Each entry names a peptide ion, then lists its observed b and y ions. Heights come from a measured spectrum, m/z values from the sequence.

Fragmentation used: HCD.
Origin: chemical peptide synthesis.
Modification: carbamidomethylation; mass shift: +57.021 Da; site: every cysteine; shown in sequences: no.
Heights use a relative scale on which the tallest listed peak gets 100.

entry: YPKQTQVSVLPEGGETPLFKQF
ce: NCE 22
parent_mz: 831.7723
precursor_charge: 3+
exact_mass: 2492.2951
ions:
  1349.674: 37.5  # y12
  1164.615: 12.5  # b21++
  1144.636: 43.8  # b10
  1100.586: 12.5  # b20++
  1036.539: 6.2  # b19++
  1031.552: 18.8  # b9
  880.493: 6.2  # y7
  857.936: 18.8  # b16++
  779.445: 18.8  # y6
  731.882: 25.0  # y13++
  685.869: 6.2  # b12++
  675.340: 100.0  # y12++
  572.822: 43.8  # b10++
  516.280: 25.0  # b9++
  466.745: 6.2  # b8++
  422.240: 12.5  # y3
  166.086: 18.8  # y1

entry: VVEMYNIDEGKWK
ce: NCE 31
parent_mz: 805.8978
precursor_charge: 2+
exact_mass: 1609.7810
ions:
  1511.720: 3.0  # y12
  1464.683: 3.0  # b12
  1412.651: 63.0  # y11
  1283.609: 42.0  # y10
  1278.604: 2.0  # b11
  1152.568: 71.0  # y9
  989.505: 71.0  # y8
  875.462: 29.0  # y7
  849.417: 5.0  # b7
  762.378: 53.0  # y6
  756.364: 14.0  # y12++
  736.333: 4.0  # b6
  706.829: 31.0  # y11++
  647.351: 38.0  # y5
  642.308: 18.0  # y10++
  622.291: 5.0  # b5
  576.788: 15.0  # y9++
  518.309: 25.0  # y4
  495.256: 5.0  # y8++
  461.287: 6.0  # y3
  459.227: 16.0  # b4
  333.192: 25.0  # y2
  328.187: 86.0  # b3
  199.144: 100.0  # b2
  147.113: 11.0  # y1

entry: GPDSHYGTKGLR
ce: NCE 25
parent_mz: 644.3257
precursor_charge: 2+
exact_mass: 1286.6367
ions:
  1018.543: 8.0  # y9
  943.427: 6.0  # b9
  931.511: 13.0  # y8
  815.332: 7.0  # b8
  794.452: 58.0  # y7
  714.284: 4.0  # b7
  657.263: 25.0  # b6
  631.389: 47.0  # y6
  574.367: 6.0  # y5
  567.289: 23.0  # y10++
  509.775: 100.0  # y9++
  494.199: 23.0  # b5
  473.319: 5.0  # y4
  466.259: 17.0  # y8++
  345.224: 8.0  # y3
  270.108: 7.0  # b3
  175.119: 10.0  # y1
  155.081: 7.0  # b2

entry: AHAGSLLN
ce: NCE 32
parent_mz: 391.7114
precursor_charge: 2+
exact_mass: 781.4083
ions:
  650.362: 6.0  # b7
  537.278: 32.0  # b6
  424.194: 21.0  # b5
  337.162: 8.0  # b4
  280.140: 16.0  # b3
  246.145: 5.0  # y2
  209.103: 43.0  # b2
  133.061: 100.0  # y1

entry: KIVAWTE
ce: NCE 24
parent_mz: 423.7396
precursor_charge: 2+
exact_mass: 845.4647
ions:
  699.419: 56.0  # b6
  605.293: 2.0  # y5
  598.371: 55.0  # b5
  506.225: 4.0  # y4
  435.187: 8.0  # y3
  412.292: 17.0  # b4
  350.213: 4.0  # b6++
  341.255: 25.0  # b3
  299.689: 4.0  # b5++
  249.108: 95.0  # y2
  242.186: 4.0  # b2
  148.060: 100.0  # y1

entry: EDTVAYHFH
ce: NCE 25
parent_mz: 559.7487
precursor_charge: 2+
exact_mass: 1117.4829
ions:
  874.421: 23.0  # y7
  773.373: 27.0  # y6
  674.305: 100.0  # y5
  603.267: 48.0  # y4
  495.227: 12.0  # y8++
  440.204: 30.0  # y3
  437.714: 27.0  # y7++
  346.124: 32.0  # b3
  303.145: 14.0  # y2
  245.077: 21.0  # b2
  156.077: 14.0  # y1

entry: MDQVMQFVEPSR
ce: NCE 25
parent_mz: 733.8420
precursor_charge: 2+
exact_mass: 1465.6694
ions:
  1335.636: 5.0  # y11
  1220.609: 4.0  # y10
  1108.480: 6.0  # b9
  1092.551: 35.0  # y9
  993.482: 100.0  # y8
  979.438: 9.0  # b8
  880.369: 9.0  # b7
  862.442: 59.0  # y7
  734.383: 49.0  # y6
  733.301: 10.0  # b6
  610.808: 7.0  # y10++
  605.242: 11.0  # b5
  587.315: 28.0  # y5
  488.246: 47.0  # y4
  474.202: 33.0  # b4
  375.133: 56.0  # b3
  359.204: 57.0  # y3
  247.075: 5.0  # b2
  175.119: 3.0  # y1

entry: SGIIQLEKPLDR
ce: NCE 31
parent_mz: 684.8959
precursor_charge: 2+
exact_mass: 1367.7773
ions:
  1194.673: 13.0  # b11
  1111.647: 27.0  # y9
  998.563: 71.0  # y8
  870.504: 81.0  # y7
  757.420: 68.0  # y6
  741.414: 7.0  # b7
  641.380: 7.0  # y11++
  628.378: 48.0  # y5
  612.869: 14.0  # y10++
  612.372: 14.0  # b6
  556.327: 82.0  # y9++
  500.283: 89.0  # y4
  499.785: 32.0  # y8++
  499.287: 23.0  # b5
  435.756: 4.0  # y7++
  403.230: 2.0  # y3
  371.229: 30.0  # b4
  290.146: 6.0  # y2
  258.145: 100.0  # b3
  175.119: 60.0  # y1
  145.061: 1.0  # b2

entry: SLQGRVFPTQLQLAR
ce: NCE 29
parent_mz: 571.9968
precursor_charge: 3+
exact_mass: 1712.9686
ions:
  1114.600: 7.0  # b10
  1073.610: 2.0  # y9
  986.542: 6.0  # b9
  926.542: 22.0  # y8
  829.489: 13.0  # y7
  788.441: 42.0  # b7
  757.434: 100.0  # y13++
  728.441: 23.0  # y6
  693.404: 35.0  # y12++
  641.373: 13.0  # b6
  614.346: 1.0  # b11++
  600.383: 38.0  # y5
  557.804: 1.0  # b10++
  542.305: 4.0  # b5
  537.309: 2.0  # y9++
  493.775: 3.0  # b9++
  487.299: 30.0  # y4
  463.775: 12.0  # y8++
  443.251: 4.0  # b8++
  394.724: 5.0  # b7++
  386.203: 1.0  # b4
  359.240: 14.0  # y3
  329.182: 1.0  # b3
  321.190: 1.0  # b6++
  246.156: 5.0  # y2
  201.123: 19.0  # b2
  175.119: 6.0  # y1

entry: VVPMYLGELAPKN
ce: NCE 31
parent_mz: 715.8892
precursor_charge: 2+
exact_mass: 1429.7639
ions:
  1232.634: 40.0  # y11
  1135.582: 23.0  # y10
  1004.541: 63.0  # y9
  841.478: 30.0  # y8
  728.394: 49.0  # y7
  671.372: 7.0  # y6
  616.821: 100.0  # y11++
  542.330: 10.0  # y5
  429.246: 23.0  # y4
  358.208: 90.0  # y3
  296.197: 3.0  # b3
  261.156: 8.0  # y2
  199.144: 26.0  # b2
  133.061: 5.0  # y1

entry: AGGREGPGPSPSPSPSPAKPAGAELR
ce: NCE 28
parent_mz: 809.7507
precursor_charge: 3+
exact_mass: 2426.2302
ions:
  1586.756: 3.0  # b18
  1464.781: 2.0  # y15
  1418.666: 15.0  # b16
  1377.749: 8.0  # y14
  1280.696: 6.0  # y13
  1234.581: 23.0  # b14
  1193.664: 19.0  # y12
  1096.611: 7.0  # y11
  1070.525: 8.0  # b24++
  1050.496: 31.0  # b12
  1009.579: 28.0  # y10
  979.010: 2.0  # y21++
  950.500: 3.0  # y20++
  941.974: 1.0  # b21++
  912.526: 6.0  # y9
  906.455: 2.0  # b20++
  873.463: 3.0  # y18++
  866.411: 30.0  # b10
  857.929: 6.0  # b19++
  841.489: 8.0  # y8
  793.882: 5.0  # b18++
  781.420: 16.0  # y16++
  779.379: 1.0  # b9
  758.363: 1.0  # b17++
  732.894: 2.0  # y15++
  713.394: 100.0  # y7
  709.837: 6.0  # b16++
  689.378: 33.0  # y14++
  682.327: 10.0  # b8
  666.321: 4.0  # b15++
  640.852: 2.0  # y13++
  625.305: 1.0  # b7
  617.794: 8.0  # b14++
  616.341: 4.0  # y6
  597.336: 38.0  # y12++
  574.278: 4.0  # b13++
  548.809: 3.0  # y11++
  545.304: 4.0  # y5
  528.253: 6.0  # b6
  525.752: 9.0  # b12++
  505.293: 31.0  # y10++
  471.231: 4.0  # b5
  433.709: 4.0  # b10++
  421.248: 9.0  # y8++
  357.201: 4.0  # y7++
  342.188: 4.0  # b4
  288.203: 28.0  # y2
  175.119: 5.0  # y1